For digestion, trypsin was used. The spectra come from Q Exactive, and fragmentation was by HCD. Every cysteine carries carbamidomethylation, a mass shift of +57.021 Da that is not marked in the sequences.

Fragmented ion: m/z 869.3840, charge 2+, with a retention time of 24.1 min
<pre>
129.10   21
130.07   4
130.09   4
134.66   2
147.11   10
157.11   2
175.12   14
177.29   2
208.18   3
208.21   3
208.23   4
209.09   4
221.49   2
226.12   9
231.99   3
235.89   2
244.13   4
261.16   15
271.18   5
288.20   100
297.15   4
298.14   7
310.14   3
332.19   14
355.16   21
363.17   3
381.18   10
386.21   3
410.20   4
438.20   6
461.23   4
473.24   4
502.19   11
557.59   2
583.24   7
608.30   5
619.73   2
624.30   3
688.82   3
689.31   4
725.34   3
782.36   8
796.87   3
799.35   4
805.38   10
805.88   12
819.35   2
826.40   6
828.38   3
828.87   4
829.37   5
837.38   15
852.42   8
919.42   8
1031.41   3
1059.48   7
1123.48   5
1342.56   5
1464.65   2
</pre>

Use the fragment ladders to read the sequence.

The precursor ion (m/z 869.3840, charge 2+) has a neutral mass of 1736.753 Da.

y ladder as read from the C-terminus, with water plus a proton (19.018) as the base:
y1 147.11: +128.09 = K
y2 261.16: +114.05 = N
y3 332.19: +71.03 = A
y4 461.23: +129.04 = E
y5 624.30: +163.07 = Y
y6 725.34: +101.04 = T
y7 782.36: +57.02 = G
y8 919.42: +137.06 = H
y10 1123.48: +204.06 = possibly G + M(+15.99) (order not shown)
From the end of the y ladder to the whole peptide (MH+): 614.28 = unidentified residues

b series, read from the N-terminus, beginning at a proton (1.007):
b ion 298.14: +297.13 = unidentified residues
b ion 355.16: +57.02 = G
b ion 502.19: +147.03 = M(+15.99)

Across the two ladders, b 502.19 to the complement of y 1123.48: 113.10 = L/I

That gives [gap 297.13]GM(ox)L[gap 204.06]HGTYEANK; these steps do not settle the rest. L = Leu or Ile.

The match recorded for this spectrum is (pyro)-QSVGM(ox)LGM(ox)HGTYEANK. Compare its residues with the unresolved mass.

(pyro)-QSV weighs 297.132, for the gap of 297.13.
GM(ox) weighs 204.057, for the gap of 204.06.
The peptide's calculated mass is 1736.750 Da.

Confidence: 99%
What each peak is: 129.10 [y1-H2O]; 130.09 [y1-NH3]; 147.11 [y1]; 244.13 [y2-NH3]; 261.16 [y2]; 298.14 [b3]; 332.19 [y3]; 355.16 [b4]; 438.20 [b5-CH4SO]; 461.23 [y4]; 502.19 [b5]; 608.30 [b7-CH4SO]; 624.30 [y5]; 725.34 [y6]; 782.36 [y7]; 837.38 [precursor-CH4SO++]; 919.42 [y8]; 1059.48 [y10-CH4SO]; 1123.48 [y10]